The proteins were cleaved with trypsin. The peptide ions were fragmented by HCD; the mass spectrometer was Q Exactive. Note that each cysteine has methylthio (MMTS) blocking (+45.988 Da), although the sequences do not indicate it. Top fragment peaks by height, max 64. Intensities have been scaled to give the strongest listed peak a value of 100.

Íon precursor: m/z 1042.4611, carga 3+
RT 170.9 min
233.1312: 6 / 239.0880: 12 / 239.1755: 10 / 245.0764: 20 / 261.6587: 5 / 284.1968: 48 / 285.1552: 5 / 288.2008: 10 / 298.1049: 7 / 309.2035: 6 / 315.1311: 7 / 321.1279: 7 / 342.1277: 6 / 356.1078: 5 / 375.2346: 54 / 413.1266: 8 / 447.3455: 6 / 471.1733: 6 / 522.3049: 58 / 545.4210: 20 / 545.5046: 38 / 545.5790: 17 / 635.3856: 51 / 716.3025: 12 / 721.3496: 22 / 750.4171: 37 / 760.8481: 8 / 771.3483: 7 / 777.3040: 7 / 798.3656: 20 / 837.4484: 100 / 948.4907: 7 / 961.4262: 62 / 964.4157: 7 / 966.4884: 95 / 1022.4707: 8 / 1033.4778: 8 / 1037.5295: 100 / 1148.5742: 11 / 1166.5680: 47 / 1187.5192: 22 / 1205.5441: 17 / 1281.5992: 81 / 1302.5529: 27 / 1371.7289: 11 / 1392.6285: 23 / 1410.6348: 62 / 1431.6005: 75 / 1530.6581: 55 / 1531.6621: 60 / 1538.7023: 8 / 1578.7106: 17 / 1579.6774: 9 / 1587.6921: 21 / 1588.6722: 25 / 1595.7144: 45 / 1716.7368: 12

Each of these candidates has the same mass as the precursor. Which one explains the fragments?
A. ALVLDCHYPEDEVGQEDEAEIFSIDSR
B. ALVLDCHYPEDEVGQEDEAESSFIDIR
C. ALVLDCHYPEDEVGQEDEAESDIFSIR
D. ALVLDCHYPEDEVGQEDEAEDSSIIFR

Option C.

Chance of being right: 99%
Peak annotations: 288.2008 -> y2; 375.2346 -> y3; 522.3049 -> y4; 261.6587 -> y4++; 635.3856 -> y5; 750.4171 -> y6; 837.4484 -> y7; 966.4884 -> y8; 1037.5295 -> y9; 1166.5680 -> y10; 1281.5992 -> y11; 1410.6348 -> y12; 1538.7023 -> y13; 1595.7144 -> y14; 284.1968 -> b3; 798.3656 -> b7; 961.4262 -> b8; 1187.5192 -> b10; 1302.5529 -> b11; 1431.6005 -> b12; 716.3025 -> b12++; 1530.6581 -> b13; 1587.6921 -> b14; 948.4907 -> y8-H2O; 1148.5742 -> y10-H2O; 1392.6285 -> y12-H2O; 760.8481 -> y13-H2O++; 1578.7106 -> y14-NH3; 245.0764 -> int ED; 285.1552 -> int VGQ; 315.1311 -> int GQE; 342.1277 -> int PED; 471.1733 -> int PEDE; 1531.6621 -> b13 M+1